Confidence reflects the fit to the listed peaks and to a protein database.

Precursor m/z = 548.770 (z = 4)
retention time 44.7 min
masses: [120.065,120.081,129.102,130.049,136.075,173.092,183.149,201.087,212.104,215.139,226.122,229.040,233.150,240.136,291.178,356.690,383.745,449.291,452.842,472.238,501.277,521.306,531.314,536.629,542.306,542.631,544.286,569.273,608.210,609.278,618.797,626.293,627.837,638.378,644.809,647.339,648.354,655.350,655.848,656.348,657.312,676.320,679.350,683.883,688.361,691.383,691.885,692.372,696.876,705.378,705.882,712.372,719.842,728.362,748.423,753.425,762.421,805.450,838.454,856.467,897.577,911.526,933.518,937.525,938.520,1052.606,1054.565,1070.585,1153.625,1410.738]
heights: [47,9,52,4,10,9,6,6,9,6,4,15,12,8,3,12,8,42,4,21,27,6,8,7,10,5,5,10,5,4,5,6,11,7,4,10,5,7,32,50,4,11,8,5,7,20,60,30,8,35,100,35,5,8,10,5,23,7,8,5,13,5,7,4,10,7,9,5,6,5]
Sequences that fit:
  KAQEAEALDVSFSHASSSART (0.90)
Elemental formula: C91H146N28O35
Monoisotopic mass: 2191.0505 Da
Backbone bonds with an ion: 7 of 20
Protein's organism: Homo sapiens
Residues the ladder does not order: K1-E6, S11-H14, A15-R20
Peak annotations: y1 +T 120.07, y7 679.35, y11^2+ 569.27, y12^2+ +V 618.80, y13^2+ +D 676.32, b6 657.31, b7 +A 728.36, Imm-F 120.08

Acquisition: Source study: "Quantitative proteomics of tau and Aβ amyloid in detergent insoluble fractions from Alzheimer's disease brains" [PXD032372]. Biological source: Homo sapiens. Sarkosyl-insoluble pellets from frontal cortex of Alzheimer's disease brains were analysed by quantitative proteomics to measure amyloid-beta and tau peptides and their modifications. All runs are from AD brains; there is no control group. The sample: material: frontal cortex; clinical group: Alzheimer's disease. Digest: Lys-N. Spectra were acquired by HCD fragmentation; the instrument was Orbitrap Eclipse.